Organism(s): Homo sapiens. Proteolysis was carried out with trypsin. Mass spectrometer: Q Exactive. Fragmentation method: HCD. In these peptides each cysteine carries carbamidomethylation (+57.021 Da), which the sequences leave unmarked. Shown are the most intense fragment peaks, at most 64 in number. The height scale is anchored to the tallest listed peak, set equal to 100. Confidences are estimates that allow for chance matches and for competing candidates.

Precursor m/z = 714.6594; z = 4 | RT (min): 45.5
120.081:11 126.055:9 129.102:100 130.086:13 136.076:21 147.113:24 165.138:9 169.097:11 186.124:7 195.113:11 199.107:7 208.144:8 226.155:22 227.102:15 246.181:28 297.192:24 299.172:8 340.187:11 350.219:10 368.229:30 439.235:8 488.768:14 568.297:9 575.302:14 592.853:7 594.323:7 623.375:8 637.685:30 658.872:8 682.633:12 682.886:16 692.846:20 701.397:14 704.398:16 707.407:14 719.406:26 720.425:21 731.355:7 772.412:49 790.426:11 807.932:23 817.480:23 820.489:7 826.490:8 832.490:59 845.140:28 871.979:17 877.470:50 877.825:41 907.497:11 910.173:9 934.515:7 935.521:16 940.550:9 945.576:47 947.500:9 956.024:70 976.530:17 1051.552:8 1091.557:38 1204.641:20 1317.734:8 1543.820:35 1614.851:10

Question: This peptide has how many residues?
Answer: It contains 27 residues.

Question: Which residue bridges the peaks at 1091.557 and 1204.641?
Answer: Spacing 113.084 -> leucine or isoleucine (L/I), residue mass 113.084.

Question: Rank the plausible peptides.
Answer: KPPPPTTLIPAKAPEIIDVSSKAEEVK [very high]

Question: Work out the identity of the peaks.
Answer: 147.113 [y1], 246.181 [y2], 575.302 [y5], 790.426 [y7], 439.235 [y8^2+], 976.530 [y9], 488.768 [y9^2+], 1091.557 [y10], 1204.641 [y11], 1317.734 [y12], 1543.820 [y14], 772.412 [y14^2+], 1614.851 [y15], 807.932 [y15^2+], 871.979 [y16^2+], 907.497 [y17^2+], 956.024 [y18^2+], 637.685 [y18^3+], 845.140 [y24^3+], 682.633 [y26^4+], 226.155 [b2], 719.406 [b7], 832.490 [b8], 945.576 [b9], 826.490 [b16^2+], 940.550 [b18^2+], 129.102 [y1-18], 130.086 [y1-17], 208.144 [b2-18], 701.397 [b7-18], 817.480 [b16-18^2+], 169.097 [int(PA)], 195.113 [int(PP)], 199.107 [int(PT)], 227.102 [int(PE)], 297.192 [int(PAK)], 340.187 [int(PEI)], 368.229 [int(PAKA)], 568.297 [int(PEIID)], 594.323 [int(PAKAPE)], 623.375 [int(PPTTLI)], 682.886 [y26^4+ M+1]